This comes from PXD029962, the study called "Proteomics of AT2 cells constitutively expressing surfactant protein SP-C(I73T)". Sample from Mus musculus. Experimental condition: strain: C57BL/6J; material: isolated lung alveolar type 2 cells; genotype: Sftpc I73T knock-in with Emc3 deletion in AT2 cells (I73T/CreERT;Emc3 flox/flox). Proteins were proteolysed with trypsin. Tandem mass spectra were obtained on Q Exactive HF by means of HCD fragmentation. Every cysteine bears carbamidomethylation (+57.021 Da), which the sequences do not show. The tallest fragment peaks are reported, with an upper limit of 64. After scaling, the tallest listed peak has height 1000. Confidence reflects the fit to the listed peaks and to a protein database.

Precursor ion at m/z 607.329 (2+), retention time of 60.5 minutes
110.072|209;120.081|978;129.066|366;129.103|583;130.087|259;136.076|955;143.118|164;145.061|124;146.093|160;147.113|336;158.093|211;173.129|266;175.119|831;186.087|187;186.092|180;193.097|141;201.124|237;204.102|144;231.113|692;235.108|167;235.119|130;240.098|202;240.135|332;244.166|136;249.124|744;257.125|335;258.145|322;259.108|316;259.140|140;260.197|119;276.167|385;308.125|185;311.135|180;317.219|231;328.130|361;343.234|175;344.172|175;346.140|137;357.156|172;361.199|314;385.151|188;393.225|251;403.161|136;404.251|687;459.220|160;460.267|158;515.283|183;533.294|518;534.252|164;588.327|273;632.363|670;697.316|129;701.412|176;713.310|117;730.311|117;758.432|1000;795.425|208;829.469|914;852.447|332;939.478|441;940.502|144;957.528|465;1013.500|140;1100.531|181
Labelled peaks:
| m/z | ion |
|---|---|
| 175.119 | y1 |
| 361.199 | y2 |
| 460.267 | y3 |
| 588.327 | y4 |
| 701.412 | y5 |
| 758.432 | y6 |
| 829.469 | y7 |
| 957.528 | y8 |
| 129.066 | b2 |
| 257.125 | b3 |
| 158.093 | y1-NH3 |
| 344.172 | y2-NH3 |
| 940.502 | y8-NH3 |
| 240.098 | b3-NH3 |
Candidate: AGQQAGLQVWR
Reliability: 0.99
Modified residues: none
Molecular formula: C53H84N18O15
Monoisotopic mass: 1212.6364 Da
Backbone bonds with an ion: 9 of 10
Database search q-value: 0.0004
Protein: Scinderin (Scin, Q60604)
Neutral mass: 1212.643 Da